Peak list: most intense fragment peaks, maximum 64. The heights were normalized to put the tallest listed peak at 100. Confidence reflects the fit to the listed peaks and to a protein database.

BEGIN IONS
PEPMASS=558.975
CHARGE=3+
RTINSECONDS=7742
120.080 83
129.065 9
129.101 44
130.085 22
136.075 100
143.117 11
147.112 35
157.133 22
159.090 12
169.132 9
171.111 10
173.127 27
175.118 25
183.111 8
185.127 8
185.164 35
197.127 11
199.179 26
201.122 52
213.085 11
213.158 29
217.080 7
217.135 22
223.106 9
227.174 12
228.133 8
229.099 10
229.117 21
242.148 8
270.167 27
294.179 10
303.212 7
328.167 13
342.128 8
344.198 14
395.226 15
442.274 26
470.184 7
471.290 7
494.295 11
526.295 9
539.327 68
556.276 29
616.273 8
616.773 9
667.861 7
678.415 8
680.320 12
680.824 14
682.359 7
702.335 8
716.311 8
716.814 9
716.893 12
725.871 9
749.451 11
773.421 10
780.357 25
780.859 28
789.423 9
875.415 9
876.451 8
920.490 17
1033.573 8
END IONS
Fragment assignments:
147.112 y(1) +K
294.179 y(2) +F
395.226 y(3) +T
494.295 y(4) +V
678.415 y(6) +AI
749.451 y(7) +A
213.158 b(2) +IV
344.198 b(3) +M
129.101 y(1)-H2O
130.085 y(1)-NH3
185.164 a(2)
342.128 int. PDE
470.184 int. PDEQ
120.080 imm(F)
Likeliest peptide: IVMIPDEQAAIVTFK
Reliability: 99%
Mods: none
Formula: C77H127N17O22S
Share of listed intensity explained: 28%
Backbone bonds with an ion: 8 of 14
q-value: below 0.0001
Organism: Sparus aurata
Neutral mass: 1673.903 Da
Stretches of unproven order: I1-V2, I4-Q8, A10-I11

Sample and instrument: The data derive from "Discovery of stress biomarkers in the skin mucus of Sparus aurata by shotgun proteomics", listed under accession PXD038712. The biological material was derived from Sparus aurata. Protein digestion was performed with trypsin. The measurements were made on Q Exactive.